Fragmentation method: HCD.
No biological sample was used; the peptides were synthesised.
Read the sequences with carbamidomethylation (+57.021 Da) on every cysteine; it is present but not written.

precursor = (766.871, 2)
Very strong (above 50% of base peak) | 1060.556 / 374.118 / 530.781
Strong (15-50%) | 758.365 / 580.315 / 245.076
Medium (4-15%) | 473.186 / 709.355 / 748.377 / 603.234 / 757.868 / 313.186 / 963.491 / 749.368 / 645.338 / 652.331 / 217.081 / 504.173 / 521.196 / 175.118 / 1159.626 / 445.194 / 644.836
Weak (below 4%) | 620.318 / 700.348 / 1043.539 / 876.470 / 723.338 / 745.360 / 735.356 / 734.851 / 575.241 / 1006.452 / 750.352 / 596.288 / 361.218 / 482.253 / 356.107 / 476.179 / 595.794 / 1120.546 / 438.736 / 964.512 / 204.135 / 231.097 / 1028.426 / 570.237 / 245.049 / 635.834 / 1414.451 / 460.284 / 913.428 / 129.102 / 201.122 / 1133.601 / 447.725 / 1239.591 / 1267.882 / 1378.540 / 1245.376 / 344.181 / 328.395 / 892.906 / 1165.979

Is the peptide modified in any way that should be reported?
No, none.

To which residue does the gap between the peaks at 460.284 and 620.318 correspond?
For a gap of 160.034, the match is cysteine (C) with carbamidomethylation, with residue mass 160.031.

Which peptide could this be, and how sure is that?
DEEVPSKQCVSVR
Certainty: 0.99

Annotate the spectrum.
175.118: y1, 217.081: a2, 245.076: b2, 313.186: int PSK, 356.107: b3-H2O, 361.218: y3, 374.118: b3, 438.736: y7(2+), 445.194: a4, 460.284: y4, 473.186: b4, 482.253: y8(2+), 530.781: y9(2+), 570.237: b5, 580.315: y10(2+), 620.318: y5, 635.834: y11-H2O(2+), 644.836: y11(2+), 645.338: y11(2+) isotope, 700.348: y12-H2O(2+), 709.355: y12(2+), 748.377: y6, 757.868: parent-H2O(2+), 758.365: parent-NH3(2+), 876.470: y7, 913.428: b8, 963.491: y8, 1043.539: y9-NH3, 1060.556: y9, 1159.626: y10

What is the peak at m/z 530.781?
The signal at m/z 530.781 corresponds to y9(2+), namely the last 9 residues (PSKQCVSVR), charge 2+.

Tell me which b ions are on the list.
b2, b3, b4, b5 and b8.

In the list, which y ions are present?
y1, y3, y4, y5, y6, y7, y8, y9, y10, y11 and y12.